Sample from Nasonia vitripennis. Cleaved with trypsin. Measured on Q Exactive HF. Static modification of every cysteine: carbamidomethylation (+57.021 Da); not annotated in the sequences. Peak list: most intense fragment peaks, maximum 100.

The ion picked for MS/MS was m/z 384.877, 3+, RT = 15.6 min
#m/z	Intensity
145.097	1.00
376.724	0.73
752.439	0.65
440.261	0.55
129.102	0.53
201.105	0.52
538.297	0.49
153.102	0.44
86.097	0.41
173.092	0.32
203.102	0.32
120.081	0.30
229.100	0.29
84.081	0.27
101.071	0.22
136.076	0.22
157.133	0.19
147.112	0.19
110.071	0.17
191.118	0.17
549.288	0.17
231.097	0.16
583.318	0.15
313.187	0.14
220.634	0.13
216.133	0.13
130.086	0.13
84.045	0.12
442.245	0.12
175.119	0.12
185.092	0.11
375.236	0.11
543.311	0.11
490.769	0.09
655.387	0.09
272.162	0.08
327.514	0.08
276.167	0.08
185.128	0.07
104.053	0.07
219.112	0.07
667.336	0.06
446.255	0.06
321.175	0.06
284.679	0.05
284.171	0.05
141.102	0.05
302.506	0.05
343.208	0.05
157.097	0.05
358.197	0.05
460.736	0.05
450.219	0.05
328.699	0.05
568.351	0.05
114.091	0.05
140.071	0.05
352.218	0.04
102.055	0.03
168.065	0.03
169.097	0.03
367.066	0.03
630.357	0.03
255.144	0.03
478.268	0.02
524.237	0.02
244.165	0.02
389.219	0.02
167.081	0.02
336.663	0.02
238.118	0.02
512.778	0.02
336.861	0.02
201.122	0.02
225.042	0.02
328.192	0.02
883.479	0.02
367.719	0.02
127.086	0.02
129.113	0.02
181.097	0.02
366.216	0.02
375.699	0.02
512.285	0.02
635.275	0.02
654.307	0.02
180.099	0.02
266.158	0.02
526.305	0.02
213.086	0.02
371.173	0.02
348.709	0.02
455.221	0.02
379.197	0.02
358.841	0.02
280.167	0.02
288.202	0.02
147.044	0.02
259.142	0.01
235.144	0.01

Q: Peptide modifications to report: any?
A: No, there is none to report.

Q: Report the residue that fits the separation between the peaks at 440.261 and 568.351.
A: For a gap of 128.090, the match is lysine (K), with residue mass 128.095.

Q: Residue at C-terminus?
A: R, that is, arginine.

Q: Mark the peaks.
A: 175.119 y1+, 343.208 y3+, 440.261 y4+, 220.634 y4++, 568.351 y5+, 284.679 y5++, 655.387 y6+, 752.439 y7+, 376.724 y7++, 883.479 y8+, 442.245 y8++, 490.769 y9++, 327.514 y9+++, 173.092 b2+, 255.144 y2-NH3+, 276.167 y5-NH3++, 367.719 y7-H2O++, 145.097 a2+, 313.187 int PSK, 84.081 immonium K-NH3, 104.053 immonium M, 129.113 immonium R

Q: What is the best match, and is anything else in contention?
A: TAPMPSKPAPR
Confidence: near certain
Close rivals: none